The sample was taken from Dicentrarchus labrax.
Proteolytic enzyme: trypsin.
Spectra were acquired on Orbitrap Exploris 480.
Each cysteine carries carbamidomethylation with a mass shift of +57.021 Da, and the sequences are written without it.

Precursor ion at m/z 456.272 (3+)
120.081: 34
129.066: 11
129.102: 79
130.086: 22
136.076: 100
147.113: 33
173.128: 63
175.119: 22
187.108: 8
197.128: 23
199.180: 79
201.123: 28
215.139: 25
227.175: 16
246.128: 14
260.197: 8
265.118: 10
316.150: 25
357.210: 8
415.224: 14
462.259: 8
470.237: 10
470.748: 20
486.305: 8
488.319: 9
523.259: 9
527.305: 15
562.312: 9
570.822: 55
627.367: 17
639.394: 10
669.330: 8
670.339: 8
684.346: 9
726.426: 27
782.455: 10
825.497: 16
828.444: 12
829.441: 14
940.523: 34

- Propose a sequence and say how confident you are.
  LLSLDVSHNKLK (prob. 99%)

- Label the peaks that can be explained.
  129.102 y1-H2O, 130.086 y1-NH3, 147.113 y1, 199.180 a2, 227.175 b2, 260.197 y2, 316.150 internal-SLD, 527.305 y9++, 562.312 y10-NH3++, 570.822 y10++, 627.367 y11++, 639.394 y5, 726.426 y6, 825.497 y7, 940.523 y8

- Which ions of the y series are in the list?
  y1, y2, y5, y6, y7, y8, y9, y10 and y11.

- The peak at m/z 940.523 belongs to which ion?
  m/z 940.523 is identified as y8, representing the last 8 residues (DVSHNKLK), charge 1+.